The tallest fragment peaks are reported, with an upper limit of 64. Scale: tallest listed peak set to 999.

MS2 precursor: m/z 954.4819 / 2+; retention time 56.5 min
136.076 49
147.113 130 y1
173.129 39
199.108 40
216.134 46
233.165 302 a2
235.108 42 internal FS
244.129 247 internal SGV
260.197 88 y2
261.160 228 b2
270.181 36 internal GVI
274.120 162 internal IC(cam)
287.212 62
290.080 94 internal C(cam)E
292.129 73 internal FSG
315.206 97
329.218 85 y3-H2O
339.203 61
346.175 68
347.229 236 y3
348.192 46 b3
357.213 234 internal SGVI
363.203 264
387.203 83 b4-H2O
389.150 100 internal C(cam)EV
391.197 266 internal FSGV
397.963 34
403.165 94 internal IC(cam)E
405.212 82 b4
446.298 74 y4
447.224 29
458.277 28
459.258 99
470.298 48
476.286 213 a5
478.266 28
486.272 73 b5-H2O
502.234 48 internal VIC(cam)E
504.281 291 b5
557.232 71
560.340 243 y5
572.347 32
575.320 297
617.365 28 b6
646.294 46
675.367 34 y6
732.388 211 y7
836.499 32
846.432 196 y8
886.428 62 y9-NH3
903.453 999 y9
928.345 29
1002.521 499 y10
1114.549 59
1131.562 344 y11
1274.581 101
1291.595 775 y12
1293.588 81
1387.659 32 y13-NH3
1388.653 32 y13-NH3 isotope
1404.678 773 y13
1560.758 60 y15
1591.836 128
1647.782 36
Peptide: IFSGVIC(cam)EVGNGDNVSIK (firm, 99%)
Theoretical neutral mass: 1906.9459 Da
Mass error: +1.8 ppm
Share of listed intensity explained: 80%
Cleavages seen: 16 of 17
Protein match: Staphylococcal nuclease domain-containing protein (A0A5K4F452)
Position in protein: 358-375
Species: Schistosoma mansoni
Observed mass: 1906.949 Da

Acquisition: The sample is from Schistosoma mansoni. Sample details: material: esophageal fragment; time: adult, 45 days after mouse infection. Digestion protease: trypsin.